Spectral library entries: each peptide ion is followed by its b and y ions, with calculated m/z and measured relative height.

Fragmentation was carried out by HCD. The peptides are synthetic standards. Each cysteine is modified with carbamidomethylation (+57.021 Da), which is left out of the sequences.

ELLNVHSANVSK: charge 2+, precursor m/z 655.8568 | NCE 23
	147.113   21% <y1>
	234.145   42% <y2>
	243.134   37% <b2>
	333.213   6% <y3>
	356.218   14% <b3>
	371.696   3% <y7^2+>
	421.230   5% <y8^2+>
	447.256   8% <y4>
	470.261   18% <b4>
	478.251   34% <y9^2+>
	489.754   3% <b9^2+>
	518.293   11% <y5>
	534.793   100% <y10^2+>
	569.329   28% <b5>
	582.804   4% <b11^2+>
	591.336   30% <y11^2+>
	605.325   51% <y6>
	706.388   21% <b6>
	742.384   100% <y7>
	793.420   6% <b7>
	841.453   30% <y8>
	864.457   4% <b8>
	955.496   45% <y9>
	978.500   8% <b9>
	1068.580   21% <y10>
	1077.569   23% <b10>
	1164.601   12% <b11>

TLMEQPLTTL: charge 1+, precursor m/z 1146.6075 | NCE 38
	132.102   1% <y1>
	215.139   100% <b2>
	233.150   14% <y2>
	334.197   8% <y3>
	346.180   20% <b3>
	475.222   10% <b4>
	544.334   13% <y5>
	603.281   2% <b5>
	700.333   2% <b6>

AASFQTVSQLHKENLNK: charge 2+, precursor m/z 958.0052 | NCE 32
	143.081   10% <b2>
	147.113   9% <y1>
	230.114   50% <b3>
	261.156   69% <y2>
	374.240   25% <y3>
	377.182   16% <b4>
	488.283   42% <y4>
	505.241   12% <b5>
	606.288   31% <b6>
	617.325   47% <y5>
	705.357   15% <b7>
	705.889   12% <y12^2+>
	745.420   68% <y6>
	771.389   12% <b14^2+>
	843.452   15% <y14^2+>
	882.479   84% <y7>
	884.952   38% <b16^2+>
	886.968   32% <y15^2+>
	995.563   26% <y8>
	1033.531   13% <b10>
	1123.622   13% <y9>
	1170.590   31% <b11>
	1210.654   100% <y10>
	1309.722   40% <y11>
	1410.770   32% <y12>

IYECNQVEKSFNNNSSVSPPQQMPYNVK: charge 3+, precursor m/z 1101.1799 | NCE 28
	147.113   10% <y1>
	246.181   7% <y2>
	277.155   18% <b2>
	360.224   9% <y3>
	406.197   8% <b3>
	523.287   4% <y4>
	552.779   11% <y9^2+>
	566.228   2% <b4>
	601.305   100% <y10^2+>
	620.340   79% <y5>
	644.821   8% <y11^2+>
	680.271   5% <b5>
	751.381   21% <y6>
	808.329   10% <b6>
	879.439   13% <y7>
	907.398   9% <b7>
	914.402   4% <b15^2+>
	1007.498   7% <y8>
	1036.440   6% <b8>
	1104.551   31% <y9>
	1198.071   2% <y21^2+>
	1201.603   98% <y10>
	1247.605   3% <y22^2+>
	1251.567   6% <b10>
	1288.635   47% <y11>
	1311.635   2% <y23^2+>
	1387.704   5% <y12>
	1398.636   6% <b11>
	1474.736   8% <y13>
	1512.679   4% <b12>

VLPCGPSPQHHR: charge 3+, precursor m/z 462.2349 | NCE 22
	175.119   1% <y1>
	213.160   12% <b2>
	225.122   1% <y3^2+>
	312.178   1% <y2>
	337.678   1% <y5^2+>
	429.720   1% <y7^2+>
	449.237   1% <y3>
	458.231   4% <y8^2+>
	538.246   4% <y9^2+>
	586.773   100% <y10^2+>
	643.315   1% <y11^2+>
	674.348   1% <y5>
	858.433   1% <y7>
	915.454   2% <y8>

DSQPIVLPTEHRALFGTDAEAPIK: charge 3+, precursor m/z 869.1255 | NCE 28
	147.113   3% <y1>
	203.066   6% <b2>
	260.197   1% <y2>
	331.125   12% <b3>
	357.250   21% <y3>
	428.178   8% <b4>
	428.287   15% <y4>
	541.262   7% <b5>
	557.329   1% <y5>
	628.366   8% <y6>
	640.330   7% <b6>
	694.880   1% <y13^2+>
	743.393   1% <y7>
	753.414   6% <b7>
	763.410   7% <y14^2+>
	827.931   1% <y15^2+>
	878.455   3% <y16^2+>
	901.463   3% <y9>
	926.981   92% <y17^2+>
	983.523   52% <y18^2+>
	1033.057   44% <y19^2+>
	1048.531   3% <y10>
	1089.599   12% <y20^2+>
	1125.063   2% <b21^2+>
	1138.126   100% <y21^2+>

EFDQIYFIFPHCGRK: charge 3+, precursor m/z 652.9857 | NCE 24
	147.113   1% <y1>
	277.118   5% <b2>
	329.166   2% <y5^2+>
	377.693   9% <y6^2+>
	392.145   1% <b3>
	451.227   19% <y7^2+>
	507.769   10% <y8^2+>
	581.303   30% <y9^2+>
	633.288   4% <b5>
	662.835   100% <y10^2+>
	719.377   36% <y11^2+>
	754.378   12% <y6>
	783.406   11% <y12^2+>
	840.919   28% <y13^2+>
	901.446   5% <y7>
	914.454   1% <y14^2+>

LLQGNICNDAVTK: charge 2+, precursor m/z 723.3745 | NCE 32
	147.113   14% <y1>
	227.175   28% <b2>
	248.160   42% <y2>
	347.229   13% <y3>
	355.234   11% <b3>
	404.187   1% <y7^2+>
	412.255   3% <b4>
	418.266   24% <y4>
	460.729   4% <y8^2+>
	526.298   5% <b5>
	533.293   11% <y5>
	610.290   9% <y11^2+>
	639.382   4% <b6>
	647.336   27% <y6>
	666.832   4% <y12^2+>
	807.367   100% <y7>
	920.451   31% <y8>
	1028.483   1% <b9>
	1034.494   24% <y9>
	1091.515   94% <y10>
	1219.574   25% <y11>
	1332.658   3% <y12>

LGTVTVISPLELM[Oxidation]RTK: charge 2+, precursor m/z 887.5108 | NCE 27
	147.113   7% <y1>
	272.160   12% <b3>
	371.229   11% <b4>
	404.262   3% <y3>
	472.277   10% <b5>
	545.800   4% <y9^2+>
	571.345   21% <b6>
	651.876   7% <y11^2+>
	664.381   7% <y5>
	684.429   7% <b7>
	702.400   22% <y12^2+>
	751.934   13% <y13^2+>
	771.461   4% <b8>
	793.424   8% <y6>
	802.458   7% <y14^2+>
	830.969   7% <y15^2+>
	906.508   2% <y7>
	1003.560   67% <y8>
	1090.593   100% <y9>
	1203.677   83% <y10>
	1302.745   32% <y11>
	1403.793   39% <y12>

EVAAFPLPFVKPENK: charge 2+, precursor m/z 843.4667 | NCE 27
	147.113   1% <y1>
	229.118   7% <b2>
	261.156   5% <y2>
	300.155   14% <b3>
	371.193   29% <b4>
	479.771   8% <y8^2+>
	487.251   15% <y4>
	518.261   13% <b5>
	584.840   13% <y10^2+>
	615.346   9% <y5>
	658.374   17% <y11^2+>
	693.893   5% <y12^2+>
	714.414   3% <y6>
	728.398   3% <b7>
	729.411   11% <y13^2+>
	778.945   2% <y14^2+>
	861.483   1% <y7>
	958.536   33% <y8>
	1071.620   7% <y9>
	1168.672   100% <y10>
	1315.741   18% <y11>
	1386.778   5% <y12>
	1425.778   1% <b13>
	1457.815   5% <y13>

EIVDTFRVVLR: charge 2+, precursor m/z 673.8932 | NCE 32
	175.119   45% <y1>
	243.134   22% <b2>
	288.203   5% <y2>
	342.202   2% <b3>
	387.271   4% <y3>
	395.258   3% <y6^2+>
	445.782   100% <y7^2+>
	457.229   2% <b4>
	480.761   1% <b8^2+>
	486.340   6% <y4>
	503.296   7% <y8^2+>
	552.830   8% <y9^2+>
	558.277   1% <b5>
	586.837   1% <b10^2+>
	609.372   25% <y10^2+>
	789.509   1% <y6>
	861.446   3% <b7>
	890.557   1% <y7>
	960.515   3% <b8>
	1005.584   2% <y8>
	1059.583   8% <b9>
	1104.652   2% <y9>
	1172.667   18% <b10>